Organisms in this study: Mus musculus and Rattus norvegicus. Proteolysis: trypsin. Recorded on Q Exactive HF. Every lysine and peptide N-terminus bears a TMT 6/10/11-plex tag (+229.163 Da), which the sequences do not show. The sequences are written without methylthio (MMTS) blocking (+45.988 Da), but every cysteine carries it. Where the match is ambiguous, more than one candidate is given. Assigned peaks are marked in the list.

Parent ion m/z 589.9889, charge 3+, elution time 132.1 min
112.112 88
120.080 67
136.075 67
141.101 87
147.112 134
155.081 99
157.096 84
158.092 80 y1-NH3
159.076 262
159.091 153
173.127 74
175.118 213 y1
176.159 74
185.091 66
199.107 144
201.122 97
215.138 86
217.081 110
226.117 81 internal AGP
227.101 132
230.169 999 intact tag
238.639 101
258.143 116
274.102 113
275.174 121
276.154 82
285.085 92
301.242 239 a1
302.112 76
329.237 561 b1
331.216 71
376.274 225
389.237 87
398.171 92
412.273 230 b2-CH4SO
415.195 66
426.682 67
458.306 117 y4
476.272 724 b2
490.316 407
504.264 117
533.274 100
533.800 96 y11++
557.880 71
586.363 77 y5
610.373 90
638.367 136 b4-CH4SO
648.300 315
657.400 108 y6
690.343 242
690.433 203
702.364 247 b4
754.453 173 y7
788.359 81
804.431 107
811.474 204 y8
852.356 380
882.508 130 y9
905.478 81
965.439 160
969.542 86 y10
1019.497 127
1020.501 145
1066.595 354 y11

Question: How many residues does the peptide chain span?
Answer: It has 15 residues.

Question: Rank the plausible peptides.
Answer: VM(ox)PEPSAGPAQGLLR
Match confidence: firm
Other candidates: -
Probably co-isolated: TSDDM(ox)GLLTVNK (3+), giving y1 376.274, y2 490.316, b3 533.274, b4 648.300, y4 690.433, b6 852.356, b7 965.439